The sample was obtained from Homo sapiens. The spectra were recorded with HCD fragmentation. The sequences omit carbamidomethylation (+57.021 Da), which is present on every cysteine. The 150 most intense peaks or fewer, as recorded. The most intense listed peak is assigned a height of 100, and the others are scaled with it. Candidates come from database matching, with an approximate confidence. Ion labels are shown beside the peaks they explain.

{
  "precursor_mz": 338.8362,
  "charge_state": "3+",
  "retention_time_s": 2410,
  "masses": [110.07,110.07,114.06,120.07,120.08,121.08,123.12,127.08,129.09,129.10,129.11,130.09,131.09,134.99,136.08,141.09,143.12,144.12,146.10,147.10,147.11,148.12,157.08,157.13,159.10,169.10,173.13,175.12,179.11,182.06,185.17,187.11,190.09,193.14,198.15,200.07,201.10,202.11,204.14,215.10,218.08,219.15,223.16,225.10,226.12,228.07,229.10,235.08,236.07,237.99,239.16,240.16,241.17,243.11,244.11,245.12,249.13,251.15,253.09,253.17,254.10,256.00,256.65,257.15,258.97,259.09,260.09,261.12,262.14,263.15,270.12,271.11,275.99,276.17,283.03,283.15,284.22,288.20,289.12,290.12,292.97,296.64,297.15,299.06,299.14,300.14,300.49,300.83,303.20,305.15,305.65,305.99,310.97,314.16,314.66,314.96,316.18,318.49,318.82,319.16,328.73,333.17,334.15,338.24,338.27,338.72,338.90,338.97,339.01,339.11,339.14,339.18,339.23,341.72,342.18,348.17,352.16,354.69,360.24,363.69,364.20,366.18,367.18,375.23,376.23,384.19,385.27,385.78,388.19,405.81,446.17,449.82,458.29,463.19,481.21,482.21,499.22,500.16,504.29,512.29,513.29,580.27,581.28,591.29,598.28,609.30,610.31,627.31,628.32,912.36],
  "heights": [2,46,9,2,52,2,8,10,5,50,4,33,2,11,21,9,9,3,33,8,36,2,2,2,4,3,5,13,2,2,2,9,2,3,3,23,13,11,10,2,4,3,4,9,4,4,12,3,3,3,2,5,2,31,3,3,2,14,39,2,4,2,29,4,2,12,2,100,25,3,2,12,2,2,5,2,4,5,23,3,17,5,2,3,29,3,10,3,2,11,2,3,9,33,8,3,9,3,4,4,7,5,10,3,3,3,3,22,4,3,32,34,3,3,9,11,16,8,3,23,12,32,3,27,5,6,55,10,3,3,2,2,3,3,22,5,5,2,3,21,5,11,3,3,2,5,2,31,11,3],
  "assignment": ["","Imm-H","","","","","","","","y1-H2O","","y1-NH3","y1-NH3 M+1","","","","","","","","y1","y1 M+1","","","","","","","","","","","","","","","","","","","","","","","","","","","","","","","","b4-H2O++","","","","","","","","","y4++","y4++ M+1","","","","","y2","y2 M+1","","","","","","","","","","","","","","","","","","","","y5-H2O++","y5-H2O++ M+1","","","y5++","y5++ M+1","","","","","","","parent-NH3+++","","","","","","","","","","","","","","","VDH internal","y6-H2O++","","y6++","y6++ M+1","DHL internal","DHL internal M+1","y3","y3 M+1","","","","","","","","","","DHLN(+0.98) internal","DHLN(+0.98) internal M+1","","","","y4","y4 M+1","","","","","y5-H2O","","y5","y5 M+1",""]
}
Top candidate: KCVDHLN(+0.98)K
Probability correct: 0.90
Error: -9.5 ppm
Residues whose order the peaks leave open: K1-C2